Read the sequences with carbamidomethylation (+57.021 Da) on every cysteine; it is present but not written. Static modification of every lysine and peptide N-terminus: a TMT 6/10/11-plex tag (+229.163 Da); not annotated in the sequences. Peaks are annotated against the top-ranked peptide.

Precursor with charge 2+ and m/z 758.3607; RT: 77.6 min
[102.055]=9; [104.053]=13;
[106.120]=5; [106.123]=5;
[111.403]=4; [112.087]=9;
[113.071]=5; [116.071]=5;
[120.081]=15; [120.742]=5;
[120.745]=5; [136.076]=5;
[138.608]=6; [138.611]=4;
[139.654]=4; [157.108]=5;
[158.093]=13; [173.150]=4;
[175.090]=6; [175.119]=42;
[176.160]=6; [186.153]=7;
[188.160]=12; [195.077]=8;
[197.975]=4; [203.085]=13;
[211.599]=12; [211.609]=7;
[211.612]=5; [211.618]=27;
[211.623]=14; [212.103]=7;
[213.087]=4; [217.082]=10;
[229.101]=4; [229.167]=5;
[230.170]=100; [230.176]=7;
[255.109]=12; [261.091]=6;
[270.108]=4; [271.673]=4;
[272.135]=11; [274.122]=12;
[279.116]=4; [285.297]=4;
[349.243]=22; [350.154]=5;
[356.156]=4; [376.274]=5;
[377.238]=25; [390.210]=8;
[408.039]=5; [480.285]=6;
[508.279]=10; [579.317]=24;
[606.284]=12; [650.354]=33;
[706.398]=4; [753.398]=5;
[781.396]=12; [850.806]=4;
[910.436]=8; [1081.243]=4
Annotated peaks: 175.119 -> y(1) +R; 390.210 -> y(3) +TN; 606.284 -> y(5) +SE; 377.238 -> b(1) +F; 508.279 -> b(2) +M; 579.317 -> b(3) +A; 650.354 -> b(4) +A; 781.396 -> b(5) +M; 910.436 -> b(6) +E; 157.108 -> y(1)-H2O; 158.093 -> y(1)-NH3; 272.135 -> y(2)-NH3; 349.243 -> a(1); 480.285 -> a(2); 753.398 -> a(5); 274.122 -> MAA internal; 102.055 -> imm E; 104.053 -> imm M; 112.087 -> imm R-NH3; 120.081 -> imm F; 230.170 -> whole tag
Interpretation: FMAAMESETNR [confident, 99%]
Explained intensity: 58%
Species: Drosophila melanogaster
Measured neutral mass: 1514.707 Da
Residues the ladder does not order: S7-E8, T9-N10

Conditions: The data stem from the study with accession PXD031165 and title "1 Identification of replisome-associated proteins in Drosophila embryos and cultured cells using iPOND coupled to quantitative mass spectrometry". The analysed material came from Drosophila melanogaster. iPOND (isolation of proteins on nascent DNA) coupled to TMT quantitative proteomics was used to identify replication fork-associated proteins in post-MZT Drosophila embryos and cultured S2 cells. EdU pulse-labelled samples were compared with thymidine chase controls across biological replicates multiplexed in one TMT experiment per system. Digestion was done with trypsin. Tandem mass spectra were obtained by HCD.